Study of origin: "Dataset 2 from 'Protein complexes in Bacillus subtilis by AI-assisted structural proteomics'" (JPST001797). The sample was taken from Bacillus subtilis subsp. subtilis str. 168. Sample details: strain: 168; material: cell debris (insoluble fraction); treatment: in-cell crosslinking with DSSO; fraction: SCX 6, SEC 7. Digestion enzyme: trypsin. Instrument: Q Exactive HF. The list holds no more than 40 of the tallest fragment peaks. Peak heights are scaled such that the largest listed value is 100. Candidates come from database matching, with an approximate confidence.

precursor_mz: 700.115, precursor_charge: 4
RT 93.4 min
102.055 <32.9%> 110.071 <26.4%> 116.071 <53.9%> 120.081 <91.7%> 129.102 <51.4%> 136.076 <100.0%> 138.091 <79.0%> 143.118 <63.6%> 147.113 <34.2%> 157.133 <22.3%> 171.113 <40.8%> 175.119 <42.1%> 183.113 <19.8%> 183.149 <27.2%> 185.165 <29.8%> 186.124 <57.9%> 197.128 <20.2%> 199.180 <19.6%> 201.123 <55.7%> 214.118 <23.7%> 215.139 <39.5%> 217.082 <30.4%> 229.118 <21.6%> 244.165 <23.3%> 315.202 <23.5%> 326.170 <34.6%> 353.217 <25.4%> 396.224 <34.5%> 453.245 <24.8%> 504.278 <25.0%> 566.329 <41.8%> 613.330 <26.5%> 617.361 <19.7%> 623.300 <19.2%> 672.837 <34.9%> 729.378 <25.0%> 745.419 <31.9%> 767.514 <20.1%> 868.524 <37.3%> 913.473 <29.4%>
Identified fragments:
| m/z | ion |
|---|---|
| 102.055 | imm(E) |
| 175.119 | y1 |
| 186.124 | y3-H2O(2+) |
| 453.245 | b4-NH3 |
| 504.278 | y4 |
| 617.361 | y5 |
| 745.419 | y6 |
| 913.473 | b9 |
Proposed sequence: RAIEDALSGIEQDVPIDMVQIDLTR
How sure: about even
Neutral mass: 2796.431 Da